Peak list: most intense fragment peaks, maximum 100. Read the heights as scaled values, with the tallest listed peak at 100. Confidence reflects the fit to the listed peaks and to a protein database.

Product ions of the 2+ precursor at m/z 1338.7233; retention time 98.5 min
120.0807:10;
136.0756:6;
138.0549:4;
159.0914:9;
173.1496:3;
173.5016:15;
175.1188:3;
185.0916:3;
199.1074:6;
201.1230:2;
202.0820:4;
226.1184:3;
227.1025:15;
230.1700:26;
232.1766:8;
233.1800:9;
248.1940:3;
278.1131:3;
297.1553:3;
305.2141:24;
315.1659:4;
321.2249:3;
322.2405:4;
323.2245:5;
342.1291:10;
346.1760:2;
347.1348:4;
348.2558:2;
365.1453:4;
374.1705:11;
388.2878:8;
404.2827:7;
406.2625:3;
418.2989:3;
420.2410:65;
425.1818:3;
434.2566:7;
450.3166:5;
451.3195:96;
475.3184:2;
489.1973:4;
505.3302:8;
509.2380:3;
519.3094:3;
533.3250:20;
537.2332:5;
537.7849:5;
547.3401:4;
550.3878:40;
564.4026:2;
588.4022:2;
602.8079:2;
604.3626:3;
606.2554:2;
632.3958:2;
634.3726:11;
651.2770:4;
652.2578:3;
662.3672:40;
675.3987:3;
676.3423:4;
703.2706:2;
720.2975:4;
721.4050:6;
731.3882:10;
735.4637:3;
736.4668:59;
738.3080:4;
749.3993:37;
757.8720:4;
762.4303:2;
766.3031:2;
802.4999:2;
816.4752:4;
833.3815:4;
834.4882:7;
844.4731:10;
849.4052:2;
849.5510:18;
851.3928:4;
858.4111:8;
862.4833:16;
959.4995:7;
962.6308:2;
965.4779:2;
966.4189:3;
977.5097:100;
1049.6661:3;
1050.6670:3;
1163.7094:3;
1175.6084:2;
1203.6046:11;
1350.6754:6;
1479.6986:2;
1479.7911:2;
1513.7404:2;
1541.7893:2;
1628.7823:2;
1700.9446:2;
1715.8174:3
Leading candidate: [TMTpro]-DLESIDPEFYNSLIWVK[TMTpro] (prob. 99%)
Molecular formula: C113[13C]14H192N22[15N]4O36
Calculated monoisotopic mass: 2675.4344 Da
Intensity explained: 76%
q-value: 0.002
Protein match: E3 ubiquitin-protein ligase (Itch, A0A0G2K9T1)
Fragment assignments:
| m/z | ion |
|---|---|
| 120.08 | F immonium |
| 136.08 | Y immonium |
| 159.09 | W immonium |
| 199.11 | internal-PE-CO |
| 201.12 | internal-SI |
| 202.08 | internal-NS |
| 227.10 | internal-PE |
| 278.11 | internal-YN |
| 297.16 | internal-NSL-H2O |
| 305.21 | tag ion |
| 315.17 | internal-NSL |
| 342.13 | internal-DPE |
| 347.13 | internal-YNS-H2O |
| 365.15 | internal-YNS |
| 374.17 | internal-PEF |
| 420.24 | b1 |
| 425.18 | internal-FYN |
| 451.32 | y1 |
| 489.20 | internal-DPEF |
| 505.33 | a2 |
| 533.33 | b2 |
| 537.23 | internal-PEFY |
| 550.39 | y2 |
| 634.37 | a3 |
| 651.28 | internal-PEFYN |
| 662.37 | b3 |
| 721.41 | a4 |
| 731.39 | b4-H2O |
| 736.47 | y3 |
| 738.31 | internal-PEFYNS |
| 749.40 | b4 |
| 834.49 | a5 |
| 844.47 | b5-H2O |
| 849.55 | y4 |
| 862.48 | b5 |
| 959.50 | b6-H2O |
| 962.63 | y5 |
| 977.51 | b6 |
| 1049.67 | y6 |
| 1050.67 | y6 iso1 |
| 1163.71 | y7 |
| 1175.61 | a8 |
| 1203.60 | b8 |
| 1350.68 | b9 |
| 1513.74 | b10 |

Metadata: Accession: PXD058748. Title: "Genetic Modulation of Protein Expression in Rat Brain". Species of origin: Rattus norvegicus. Experimental condition: material: whole brain. Peptides were generated by digestion with trypsin. The spectra come from Orbitrap Fusion, and fragmentation was by HCD.